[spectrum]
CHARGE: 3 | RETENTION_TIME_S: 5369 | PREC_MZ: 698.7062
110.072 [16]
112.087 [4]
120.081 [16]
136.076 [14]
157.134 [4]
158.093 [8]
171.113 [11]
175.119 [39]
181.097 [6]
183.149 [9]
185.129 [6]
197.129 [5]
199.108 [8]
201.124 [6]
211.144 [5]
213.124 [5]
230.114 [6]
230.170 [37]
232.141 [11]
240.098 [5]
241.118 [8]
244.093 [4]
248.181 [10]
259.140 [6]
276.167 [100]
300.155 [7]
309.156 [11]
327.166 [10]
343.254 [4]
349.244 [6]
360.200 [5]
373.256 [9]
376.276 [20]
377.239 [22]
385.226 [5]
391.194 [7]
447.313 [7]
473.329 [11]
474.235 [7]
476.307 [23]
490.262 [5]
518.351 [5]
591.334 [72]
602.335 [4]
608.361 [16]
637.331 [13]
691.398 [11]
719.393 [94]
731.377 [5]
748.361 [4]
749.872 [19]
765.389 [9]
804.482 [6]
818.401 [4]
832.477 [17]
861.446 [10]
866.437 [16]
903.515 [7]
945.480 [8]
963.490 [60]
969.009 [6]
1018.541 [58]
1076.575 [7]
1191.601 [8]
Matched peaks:
| m/z | ion |
|---|---|
| 175.119 | y1 +R |
| 276.167 | y2 +T |
| 391.194 | y3 +D |
| 490.262 | y4 +V |
| 637.331 | y5 +F |
| 765.389 | y6 +Q |
| 866.437 | y7 +T |
| 963.490 | y8 +P |
| 1076.575 | y9 +L |
| 1191.601 | y10 +D |
| 377.239 | b1 +(+229.16)-F |
| 476.307 | b2 +V |
| 591.334 | b3 +D |
| 719.393 | b4 +Q |
| 832.477 | b5 +L |
| 903.515 | b6 +A |
| 1018.541 | b7 +D |
| 158.093 | y1-NH3 |
| 259.140 | y2-NH3 |
| 748.361 | y6-NH3 |
| 945.480 | y8-H2O |
| 349.244 | a1 |
| 691.398 | a4 |
| 804.482 | a5 |
| 157.134 | int(LA-CO) |
| 171.113 | int(PT-CO) |
| 181.097 | int(PT-H2O) |
| 183.149 | int(LP-CO) |
| 185.129 | int(LA) |
| 199.108 | int(PT) |
| 211.144 | int(LP) |
| 230.114 | int(TQ) |
| 244.093 | int(DQ) |
| 300.155 | int(LAD) |
| 309.156 | int(PTQ-H2O) |
| 327.166 | int(PTQ) |
| 474.235 | int(PTQF) |
| 112.087 | imm(R-NH3) |
| 120.081 | imm(F) |
| 230.170 | tag ion |
Leading candidate: (+229.16)-FVDQLADLPTQFVDTR
ID confidence: 99%
Modified residues: a TMT 6/10/11-plex tag on the N-terminus; Error: -1.4 ppm; Explained intensity: 78%

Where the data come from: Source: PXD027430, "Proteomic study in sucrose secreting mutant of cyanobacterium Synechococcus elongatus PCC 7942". The biological source of the sample is Synechococcus elongatus PCC 7942 = FACHB-805. Recorded for this sample: strain: PCC 7942. Digestion of the proteins employed trypsin. Mass spectrometer: Q Exactive HF.